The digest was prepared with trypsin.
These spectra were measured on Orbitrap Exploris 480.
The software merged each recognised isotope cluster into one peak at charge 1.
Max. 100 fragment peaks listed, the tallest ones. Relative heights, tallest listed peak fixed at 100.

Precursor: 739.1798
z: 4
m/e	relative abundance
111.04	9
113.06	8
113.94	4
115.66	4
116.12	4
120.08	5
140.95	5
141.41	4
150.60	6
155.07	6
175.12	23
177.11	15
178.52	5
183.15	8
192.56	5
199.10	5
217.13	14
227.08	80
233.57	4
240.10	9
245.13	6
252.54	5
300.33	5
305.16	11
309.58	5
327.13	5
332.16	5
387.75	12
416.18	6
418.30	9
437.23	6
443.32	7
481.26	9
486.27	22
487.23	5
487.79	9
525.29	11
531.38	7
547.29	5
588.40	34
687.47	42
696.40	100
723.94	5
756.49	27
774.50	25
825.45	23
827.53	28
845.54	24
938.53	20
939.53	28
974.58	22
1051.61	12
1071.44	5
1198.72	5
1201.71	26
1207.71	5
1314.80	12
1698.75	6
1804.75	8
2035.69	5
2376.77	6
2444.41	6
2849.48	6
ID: [TMTpro]-LLGVSAEQVLPFSTGVILEPLPVDR, probability 99%
Calculated mass: 2952.6860 Da | Mass error: +1.4 ppm | Intensity explained: 58% | Backbone bonds with an ion: 16 of 24 | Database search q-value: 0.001 | Observed mass: 2952.690 Da | Residues the ladder does not order: Q8-V9, P11-T14, G15-V16, P20-L21, P22-D24
Fragment ions:
| m/z | ion |
|---|---|
| 120.08 | imm. F |
| 175.12 | y1 |
| 217.13 | internal PF-CO |
| 245.13 | internal PF |
| 332.16 | internal PFS |
| 416.18 | internal SAEQ |
| 418.30 | b1 |
| 486.27 | y4 |
| 531.38 | b2 |
| 588.40 | b3 |
| 687.47 | b4 |
| 696.40 | y6 |
| 756.49 | b5-H2O |
| 774.50 | b5 |
| 825.45 | y7 |
| 827.53 | b6-H2O |
| 845.54 | b6 |
| 938.53 | y8 |
| 974.58 | b7 |
| 1051.61 | y9 |
| 1201.71 | b9 |
| 1207.71 | y11 |
| 1314.80 | b10 |